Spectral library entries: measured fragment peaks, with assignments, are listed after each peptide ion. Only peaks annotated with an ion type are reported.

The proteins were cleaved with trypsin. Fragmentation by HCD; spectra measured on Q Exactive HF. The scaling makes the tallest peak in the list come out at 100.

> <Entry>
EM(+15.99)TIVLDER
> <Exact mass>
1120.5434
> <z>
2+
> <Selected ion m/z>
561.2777
m/z	INTENSITY [%]	Ion
304.161	100.0	y2
631.342	89.0	y5
175.119	52.5	y1
845.471	52.1	y7
532.273	40.7	y4
259.074	40.2	b2-H2O
360.122	38.9	b3-H2O
213.087	24.7	b2-CH4SO
187.144	23.5	int. TI-CO
277.085	21.7	b2
744.430	20.7	y6
104.053	19.6	immonium M
215.139	17.4	int. TI
102.055	17.1	a1
419.189	15.7	y3
488.242	9.9	y8-NH3++
197.129	8.4	int. TI-H2O
378.135	8.2	b3
473.206	8.1	b4-H2O
158.092	6.2	y1-NH3
//
Conf.: 99%

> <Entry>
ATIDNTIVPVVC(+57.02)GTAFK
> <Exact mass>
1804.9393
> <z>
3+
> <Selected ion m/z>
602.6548
m/z	INTENSITY [%]	Ion
978.507	100.0	y9
169.134	85.3	int. VP-CO
782.386	75.7	y7
120.081	57.4	immonium F
197.129	56.4	int. VP
683.314	52.0	y6
129.102	44.0	y1-H2O
489.756	36.3	y9++
598.283	35.6	b6-H2O
187.145	33.5	int. TI-CO
173.092	29.3	b2
201.123	29.1	int. ID-CO
523.288	26.1	y5
616.295	23.9	b6
145.097	23.4	a2
147.113	22.7	y1
881.452	21.6	y8
215.139	17.2	int. TI
296.198	17.1	int. VPV
130.086	16.8	y1-NH3
229.118	12.1	int. ID
539.286	12.0	y10++
712.356	11.3	b7-NH3
268.166	8.8	b3-H2O
960.497	8.6	y9-H2O
294.179	8.1	y2
//
Conf.: 99%

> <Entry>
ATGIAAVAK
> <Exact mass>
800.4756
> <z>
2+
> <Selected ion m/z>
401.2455
m/z	INTENSITY [%]	Ion
145.097	100.0	a2
629.399	79.9	y7
459.293	68.8	y5
173.092	56.8	b2
218.150	52.7	y2
242.150	51.6	int. GIA
313.188	45.3	int. GIAA
147.113	37.2	y1
129.103	33.7	y1-H2O
317.218	28.2	y3
212.104	27.6	b3-H2O
155.082	23.4	b2-H2O
388.258	23.1	y4
572.380	15.0	y6
200.140	14.8	y2-H2O
130.087	14.3	y1-NH3
730.446	6.6	y8
256.165	6.3	int. IAA
315.203	6.0	y7++
414.235	5.4	b5
//
Conf.: 99%

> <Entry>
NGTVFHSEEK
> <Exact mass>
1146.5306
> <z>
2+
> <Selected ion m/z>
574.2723
m/z	INTENSITY [%]	Ion
147.113	100.0	y1
129.102	70.9	y1-H2O
776.357	57.5	y6
258.144	53.8	y2-H2O
130.087	53.0	y1-NH3
273.120	49.3	b3
255.108	45.1	b3-H2O
110.072	43.7	immonium H
492.226	43.0	y4
276.155	41.5	y2
629.291	35.2	y5
172.072	29.3	b2
201.124	28.6	int. TV
102.056	25.6	immonium E
173.129	25.2	int. TV-CO
285.134	23.1	int. FH
144.077	19.4	a2
611.274	19.4	y5-H2O
875.422	18.7	y7
120.081	16.2	immonium F
565.264	15.6	parent-H2O++
//
Conf.: 99%

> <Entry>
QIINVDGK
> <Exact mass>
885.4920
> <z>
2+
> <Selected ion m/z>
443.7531
m/z	INTENSITY [%]	Ion
204.134	100.0	y2
532.272	57.7	y5
214.155	52.4	a2
319.161	48.1	y3
645.356	45.2	y6
434.748	44.3	parent-H2O++
129.102	43.7	y1-H2O
147.113	33.1	y1
224.139	32.8	b2-H2O
186.124	28.2	y2-H2O
228.134	26.1	int. IN
418.229	24.1	y4
130.086	20.4	y1-NH3
665.361	19.0	b6-H2O
451.266	16.4	b4-H2O
214.120	11.7	int. NV
515.245	10.7	y5-NH3
301.150	9.1	y3-H2O
242.149	8.6	b2
101.071	8.5	a1
337.222	6.5	b3-H2O
187.108	6.4	y2-NH3
550.336	6.3	b5-H2O
329.146	6.2	int. NVD
338.205	5.4	b3-NH3
225.123	5.2	b2-NH3
400.222	4.3	y4-H2O
758.445	3.7	y7
514.258	3.7	y5-H2O
628.328	3.6	y6-NH3
327.202	3.5	int. INV
722.386	3.4	b7-H2O
323.182	3.4	y6++
627.347	3.0	y6-H2O
314.668	2.8	y6-NH3++
740.397	2.8	b7
//
Conf.: 99%